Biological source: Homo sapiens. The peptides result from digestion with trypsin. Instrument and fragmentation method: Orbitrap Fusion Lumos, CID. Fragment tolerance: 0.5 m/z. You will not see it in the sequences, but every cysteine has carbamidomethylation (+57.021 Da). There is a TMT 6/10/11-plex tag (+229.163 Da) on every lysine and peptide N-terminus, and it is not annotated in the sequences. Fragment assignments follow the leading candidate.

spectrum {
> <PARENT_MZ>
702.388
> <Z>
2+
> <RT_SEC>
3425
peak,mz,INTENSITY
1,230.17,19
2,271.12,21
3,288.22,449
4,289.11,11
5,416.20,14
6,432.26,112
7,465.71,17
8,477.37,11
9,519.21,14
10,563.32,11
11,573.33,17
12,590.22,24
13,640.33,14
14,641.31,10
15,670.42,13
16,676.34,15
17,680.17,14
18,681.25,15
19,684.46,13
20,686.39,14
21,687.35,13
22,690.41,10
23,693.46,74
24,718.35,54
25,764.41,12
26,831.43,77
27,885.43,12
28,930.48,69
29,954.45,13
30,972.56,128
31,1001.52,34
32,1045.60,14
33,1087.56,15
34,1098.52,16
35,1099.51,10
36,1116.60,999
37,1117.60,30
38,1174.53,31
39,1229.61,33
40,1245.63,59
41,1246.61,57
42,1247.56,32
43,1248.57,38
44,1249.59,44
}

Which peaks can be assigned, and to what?
y2-NH3+ 271.12; y2+ 288.22; b2+ 432.26; b4+ 590.22; precursor-H2O++ 693.46; b5+ 718.35; b6+ 831.43; b7+ 930.48; y9+ 972.56; b8+ 1001.52; b9+ 1116.60; b9+ iso1 1117.60; b10+ 1229.61

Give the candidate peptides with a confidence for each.
SDSAQIVADIR
Posterior probability: 99%
Lower-ranked matches: none

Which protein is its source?
DNA-binding protein SMUBP-2 (IGHMBP2, P38935), residues 287 to 297.

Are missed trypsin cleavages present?
No missed sites.

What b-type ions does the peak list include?
b2, b4, b5, b6, b7, b8, b9 and b10.